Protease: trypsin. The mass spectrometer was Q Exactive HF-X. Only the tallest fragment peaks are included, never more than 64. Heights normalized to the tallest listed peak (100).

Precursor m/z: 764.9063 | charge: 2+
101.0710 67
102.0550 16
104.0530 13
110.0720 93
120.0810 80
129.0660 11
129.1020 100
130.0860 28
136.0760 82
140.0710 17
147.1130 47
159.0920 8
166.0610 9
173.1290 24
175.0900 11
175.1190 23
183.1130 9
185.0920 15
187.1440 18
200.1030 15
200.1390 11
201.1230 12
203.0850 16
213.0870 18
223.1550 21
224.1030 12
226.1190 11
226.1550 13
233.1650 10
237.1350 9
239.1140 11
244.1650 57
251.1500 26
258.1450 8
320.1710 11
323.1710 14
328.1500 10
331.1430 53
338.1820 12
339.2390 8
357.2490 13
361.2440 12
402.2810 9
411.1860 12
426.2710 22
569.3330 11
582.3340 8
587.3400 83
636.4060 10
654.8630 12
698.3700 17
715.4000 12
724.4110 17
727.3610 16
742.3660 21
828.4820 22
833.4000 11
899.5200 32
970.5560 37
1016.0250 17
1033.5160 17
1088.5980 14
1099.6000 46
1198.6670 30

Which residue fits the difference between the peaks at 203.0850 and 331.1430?
Difference 128.0580, in line with glutamine (Q) (residue mass 128.0586).

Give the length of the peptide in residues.
Its length is 14 residues.

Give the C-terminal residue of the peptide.
Lysine, K.

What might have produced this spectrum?
MAQVEAALQPETLK (confidence 0.99)

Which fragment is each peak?
129.1020: y(1)-H2O
587.3400: y(5)
101.0710: immonium Q
331.1430: b(3)
147.1130: y(1)
1099.6000: y(10)
970.5560: y(9)
899.5200: y(8)
1198.6670: y(11)
130.0860: y(1)-NH3
828.4820: y(7)
698.3700: y(6)-NH3
203.0850: b(2)
102.0550: immonium E
104.0530: immonium M
654.8630: y(12)-H2O(2+)
361.2440: y(3)
715.4000: y(6)
569.3330: y(5)-H2O
175.0900: a(2)
328.1500: internal PET

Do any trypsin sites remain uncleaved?
No, none.

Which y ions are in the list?
y1, y3, y5, y6, y7, y8, y9, y10 and y11.